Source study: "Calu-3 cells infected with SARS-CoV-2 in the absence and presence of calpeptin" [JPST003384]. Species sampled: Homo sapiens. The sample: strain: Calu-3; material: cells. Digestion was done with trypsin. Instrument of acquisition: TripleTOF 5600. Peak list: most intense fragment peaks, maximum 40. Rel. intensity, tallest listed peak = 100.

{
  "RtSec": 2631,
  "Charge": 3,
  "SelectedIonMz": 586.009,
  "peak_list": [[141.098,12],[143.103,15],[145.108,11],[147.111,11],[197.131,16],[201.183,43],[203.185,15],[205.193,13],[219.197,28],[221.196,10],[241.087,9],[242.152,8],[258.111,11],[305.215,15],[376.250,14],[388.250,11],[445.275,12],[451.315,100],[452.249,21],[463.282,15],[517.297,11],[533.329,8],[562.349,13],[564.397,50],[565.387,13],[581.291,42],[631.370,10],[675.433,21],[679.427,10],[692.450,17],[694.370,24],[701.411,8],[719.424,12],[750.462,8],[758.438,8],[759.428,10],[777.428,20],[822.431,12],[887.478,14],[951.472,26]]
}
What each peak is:
451.315	y(1)
452.249	b(1)
564.397	y(2)
581.291	b(2)
675.433	y(3)-NH3
692.450	y(3)
694.370	b(3)
822.431	b(4)
887.478	b(5)-CH4SO
951.472	b(5)
ID: [iTRAQ8plex]-M[Oxidation]ELQEIQLK[iTRAQ8plex] - 65%; else [iTRAQ8plex]-M[Oxidation]EIQEIQLK[iTRAQ8plex] - 35%
I/L variants: identical fragment masses.
Neutral mass: 1755.005 Da